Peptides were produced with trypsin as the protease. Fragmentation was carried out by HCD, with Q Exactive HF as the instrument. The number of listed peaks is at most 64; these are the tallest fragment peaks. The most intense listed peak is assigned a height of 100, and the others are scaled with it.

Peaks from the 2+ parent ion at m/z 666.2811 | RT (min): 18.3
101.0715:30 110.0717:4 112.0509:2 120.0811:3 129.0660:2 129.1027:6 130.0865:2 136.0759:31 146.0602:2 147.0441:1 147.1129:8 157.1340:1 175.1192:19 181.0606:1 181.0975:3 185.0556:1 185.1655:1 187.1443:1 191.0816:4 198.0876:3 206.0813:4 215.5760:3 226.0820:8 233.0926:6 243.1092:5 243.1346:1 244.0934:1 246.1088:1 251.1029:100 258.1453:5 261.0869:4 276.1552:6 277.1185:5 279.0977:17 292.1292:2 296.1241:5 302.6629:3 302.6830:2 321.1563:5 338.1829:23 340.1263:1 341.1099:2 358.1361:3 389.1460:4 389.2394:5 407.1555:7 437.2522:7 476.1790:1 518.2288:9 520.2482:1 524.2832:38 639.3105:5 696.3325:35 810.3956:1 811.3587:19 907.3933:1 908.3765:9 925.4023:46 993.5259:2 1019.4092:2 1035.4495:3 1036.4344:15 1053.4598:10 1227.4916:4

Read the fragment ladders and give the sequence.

The precursor ion at m/z 666.2811 carries charge 2+, so its neutral mass is 1330.548 Da.

y ladder as read from the C-terminus, with water plus a proton (19.018) as the base:
y1 175.1192: +156.1014 = R
y2 338.1829: +163.0637 = Y
y3 437.2522: +99.0693 = V
y4 524.2832: +87.0310 = S
y5 639.3105: +115.0273 = D
y6 696.3325: +57.0220 = G
y7 811.3587: +115.0262 = D
y8 925.4023: +114.0436 = N
y9 1053.4598: +128.0575 = Q
Spacing between the final y ion and MH+: 278.10 = a gap that may be D + Y, or F + M, or M + M(+15.99) (this step gives no order)

b-ion series, N-terminus onward, starting at 1.007 (a proton):
b2 279.0977: +278.0904 = a gap that may be D + Y, or F + M, or M + M(+15.99) (this step gives no order)
b3 407.1555: +128.0578 = Q

From these steps alone: (278.0904 Da)QNDGDSVYR.

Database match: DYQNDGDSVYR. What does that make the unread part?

- DY: calculated 278.090, observed 278.0904
Whole peptide: calculated 1330.543 Da, measured 1330.548.

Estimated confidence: 99%
Fragment matches:
m/z 175.1192: y1
m/z 338.1829: y2
m/z 437.2522: y3
m/z 524.2832: y4
m/z 639.3105: y5
m/z 696.3325: y6
m/z 811.3587: y7
m/z 925.4023: y8
m/z 1053.4598: y9
m/z 279.0977: b2
m/z 407.1555: b3
m/z 321.1563: y2-NH3
m/z 907.3933: y8-H2O
m/z 908.3765: y8-NH3
m/z 1035.4495: y9-H2O
m/z 1036.4344: y9-NH3
m/z 518.2288: y9-H2O(2+)
m/z 261.0869: b2-H2O
m/z 389.1460: b3-H2O
m/z 251.1029: a2
m/z 243.1092: QN internal
m/z 292.1292: YQ internal
m/z 358.1361: QND internal
m/z 101.0715: immonium Q
m/z 136.0759: immonium Y